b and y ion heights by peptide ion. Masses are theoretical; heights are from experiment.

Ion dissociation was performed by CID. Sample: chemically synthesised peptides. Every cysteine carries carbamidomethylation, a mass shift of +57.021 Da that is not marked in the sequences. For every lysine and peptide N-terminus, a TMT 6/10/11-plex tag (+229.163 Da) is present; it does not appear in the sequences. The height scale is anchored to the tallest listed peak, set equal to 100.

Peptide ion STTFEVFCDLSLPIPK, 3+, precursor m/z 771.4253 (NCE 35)
342.236 4 y4++
376.276 6 y1
398.778 4 y5++
442.294 2 y6++
473.328 30 y2
636.365 27 y9++
666.366 4 b4
683.465 100 y4
709.899 2 y10++
795.409 2 b5
796.549 5 y5
883.581 4 y6
894.477 14 b6
1041.545 7 b7
1201.576 1 b8
1316.603 2 b9
1629.803 2 b12

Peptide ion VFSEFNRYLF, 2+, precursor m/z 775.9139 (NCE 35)
279.170 4 y2
329.239 40 b1
442.234 1 y3
476.307 24 b2
538.264 2 y8++
555.301 98 b7++
563.339 17 b3
598.335 9 y4
611.798 36 y9++
636.832 80 b8++
692.382 70 b4
693.374 100 b9++
712.378 10 y5
839.450 26 b5
859.446 55 y6
953.493 18 b6
988.489 14 y7
1075.521 42 y8
1109.594 3 b7
1222.589 94 y9
1272.657 3 b8
1385.741 1 b9

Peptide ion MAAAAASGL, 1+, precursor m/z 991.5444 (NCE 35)
361.211 11 b1
432.248 23 b2
503.285 39 b3
574.322 63 b4
631.341 1 y8
645.359 92 b5
716.396 100 b6
803.428 76 b7
860.450 25 b8

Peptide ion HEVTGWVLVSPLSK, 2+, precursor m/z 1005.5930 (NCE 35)
367.229 12 b1
376.276 21 y1
463.308 15 y2
496.272 26 b2
519.782 2 b7++
536.352 1 y8++
576.392 6 y3
595.340 22 b3
625.858 1 b9++
657.903 3 y10++
669.374 4 b10++
673.445 69 y4
696.388 15 b4
717.901 2 b11++
753.409 18 b5
760.477 100 y5
774.443 3 b12++
817.959 2 b13++
822.482 2 y13++
859.545 34 y6
939.489 44 b6
972.629 55 y7
1038.557 46 b7
1071.698 31 y8
1151.641 50 b8
1250.709 62 b9
1257.777 13 y9
1314.798 18 y10
1337.741 18 b10
1415.846 27 y11
1514.914 14 y12
1547.878 5 b12
1634.910 4 b13
1643.957 10 y13

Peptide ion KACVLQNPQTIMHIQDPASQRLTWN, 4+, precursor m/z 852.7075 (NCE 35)
329.736 1 b2++
345.190 3 y5++
409.219 7 y6++
459.286 7 b4++
515.828 8 b5++
522.599 6 y13+++
533.272 11 y4
536.780 3 y9++
566.279 7 y14+++
579.857 15 b6++
587.428 10 b1
594.294 4 y10++
603.974 4 y15+++
636.879 51 b7++
637.656 7 y16+++
658.465 4 b2
660.702 49 b13+++
680.342 7 y17+++
685.405 65 b8++
689.373 11 y5
698.397 26 b14+++
712.693 11 y18+++
714.865 8 y12++
741.083 24 b15+++
749.434 21 b9++
750.708 10 y19+++
779.425 100 b16+++
783.395 18 y13++
793.394 18 y20+++
799.958 32 b10++
811.776 24 b17+++
817.432 24 y6
818.496 15 b3
831.089 67 y21+++
835.455 31 b18+++
856.500 7 b11++
864.466 4 b19+++
904.464 8 y7
905.457 4 y15++
917.564 4 b4
922.020 43 b12++
955.981 7 y16++
959.186 21 b21+++
975.501 4 y8
990.550 4 b13++
996.881 4 b22+++
1030.648 31 b5
1047.092 7 b14++
1068.536 18 y18++
1072.553 56 y9
1092.590 10 b24+++
1111.121 1 b15++
1125.558 7 y19++
1158.707 4 b6
1168.635 7 b16++
1187.580 11 y10
1189.587 4 y20++
1246.129 1 y21++
1272.750 7 b7
1295.663 3 y22++
1296.196 3 b19++
1315.639 8 y11
1411.197 4 y24++
1428.723 4 y12
1565.782 3 y13

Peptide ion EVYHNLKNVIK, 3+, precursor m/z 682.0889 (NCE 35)
359.213 48 b1
376.276 69 y1
379.705 7 b4++
436.727 21 b5++
458.281 40 b2
489.360 69 y2
493.269 7 b6++
530.368 40 y5++
586.910 31 y6++
588.428 29 y3
621.345 48 b3
643.932 52 y7++
671.898 45 b7++
702.471 50 y4
712.461 64 y8++
728.919 100 b8++
758.403 29 b4
778.453 64 b9++
793.993 50 y9++
834.995 83 b10++
843.527 88 y10++
872.446 26 b5
985.530 17 b6
1059.729 14 y5
1172.813 5 y6
1286.856 5 y7

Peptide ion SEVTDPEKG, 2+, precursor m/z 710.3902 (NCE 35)
317.202 2 b1
433.297 10 y2
446.245 9 b2
545.313 13 b3
552.293 3 y8++
562.340 2 y3
646.361 29 b4
659.393 100 y4
672.874 10 b8++
761.388 99 b5
774.419 3 y5
875.467 5 y6
974.536 5 y7
987.483 5 b7
1103.578 1 y8